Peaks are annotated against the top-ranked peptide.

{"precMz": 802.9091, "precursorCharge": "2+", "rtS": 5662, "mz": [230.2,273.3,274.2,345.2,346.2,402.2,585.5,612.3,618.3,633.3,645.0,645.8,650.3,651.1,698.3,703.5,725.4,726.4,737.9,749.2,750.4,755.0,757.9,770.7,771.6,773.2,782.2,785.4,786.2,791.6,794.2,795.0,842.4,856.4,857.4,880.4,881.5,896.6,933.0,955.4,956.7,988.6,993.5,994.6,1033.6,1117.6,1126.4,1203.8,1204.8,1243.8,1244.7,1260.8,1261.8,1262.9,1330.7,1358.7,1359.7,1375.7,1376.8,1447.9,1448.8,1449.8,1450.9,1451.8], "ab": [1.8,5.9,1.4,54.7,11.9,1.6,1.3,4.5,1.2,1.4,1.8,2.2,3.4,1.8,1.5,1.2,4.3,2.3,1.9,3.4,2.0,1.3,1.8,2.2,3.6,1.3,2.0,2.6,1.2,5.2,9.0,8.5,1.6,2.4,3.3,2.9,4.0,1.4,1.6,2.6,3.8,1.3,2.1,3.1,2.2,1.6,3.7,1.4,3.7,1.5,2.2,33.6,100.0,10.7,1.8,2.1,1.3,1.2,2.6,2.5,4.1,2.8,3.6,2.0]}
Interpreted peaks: 345.2 (b1), 402.2 (b2), 612.3 (b4), 650.3 (y6), 651.1 (y6 isotope), 725.4 (b5), 726.4 (b5 isotope), 749.2 (y7), 750.4 (y7 isotope), 794.2 (parent-H2O^2+), 856.4 (b6), 880.4 (y8), 955.4 (b7), 993.5 (y9), 994.6 (b8-H2O), 1260.8 (y12)
Candidates, best first:
1) [TMT6plex]-N[Deamidated]GPILMVGC[Carbamidomethyl]GNSR - 99%
Formula: C63[13C]4H114N19[15N]O21S2; Calculated mass: 1603.8013 Da; Mass error: +1.4 ppm; Matched intensity: 37%; Cleavages seen: 6 of 12; Protein match: Methyltransferase type 11 domain-containing protein (PAPYR_6439, A0ABQ8UF84); Residues: 42-54; Stretches of unproven order: P3-I4, G8-R13

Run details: The sample comes from Paratrimastix pyriformis. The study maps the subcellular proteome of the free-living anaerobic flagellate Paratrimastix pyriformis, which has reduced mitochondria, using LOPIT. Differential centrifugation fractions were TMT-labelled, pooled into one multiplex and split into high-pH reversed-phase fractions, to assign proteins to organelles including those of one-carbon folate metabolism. Sample details: material: cells; tmt channels: differential centrifugation subcellular fractions (LOPIT). For digestion, trypsin was used. Data were collected with CID fragmentation on Orbitrap Fusion. Low-resolution MS/MS; allow 0.5 m/z on fragment masses.